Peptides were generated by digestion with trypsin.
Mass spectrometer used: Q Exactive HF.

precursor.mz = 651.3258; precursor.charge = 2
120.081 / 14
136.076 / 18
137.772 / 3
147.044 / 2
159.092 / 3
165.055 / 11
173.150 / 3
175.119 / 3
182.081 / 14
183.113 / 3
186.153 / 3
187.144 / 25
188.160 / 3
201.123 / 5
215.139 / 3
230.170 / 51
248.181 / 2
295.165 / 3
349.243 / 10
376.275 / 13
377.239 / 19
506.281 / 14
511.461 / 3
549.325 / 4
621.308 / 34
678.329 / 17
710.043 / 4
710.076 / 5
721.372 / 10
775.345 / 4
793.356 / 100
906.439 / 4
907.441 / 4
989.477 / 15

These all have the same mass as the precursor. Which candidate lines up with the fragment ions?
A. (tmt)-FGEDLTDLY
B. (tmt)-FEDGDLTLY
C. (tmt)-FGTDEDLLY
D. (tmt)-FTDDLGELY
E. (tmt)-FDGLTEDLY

B; (tmt)-FEDGDLTLY. Matched b and y ions stand at 4 for A, 8 for B, 3 for C, 3 for D and 3 for E.

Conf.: 0.99
Identified fragments: 182.081 is y1 | 295.165 is y2 | 377.239 is b1 | 506.281 is b2 | 621.308 is b3 | 678.329 is b4 | 793.356 is b5 | 906.439 is b6 | 775.345 is b5-H2O | 989.477 is b7-H2O | 349.243 is a1 | 187.144 is int LT-CO | 215.139 is int LT | 120.081 is immonium F | 136.076 is immonium Y | 230.170 is whole tag | 907.441 is b6 13C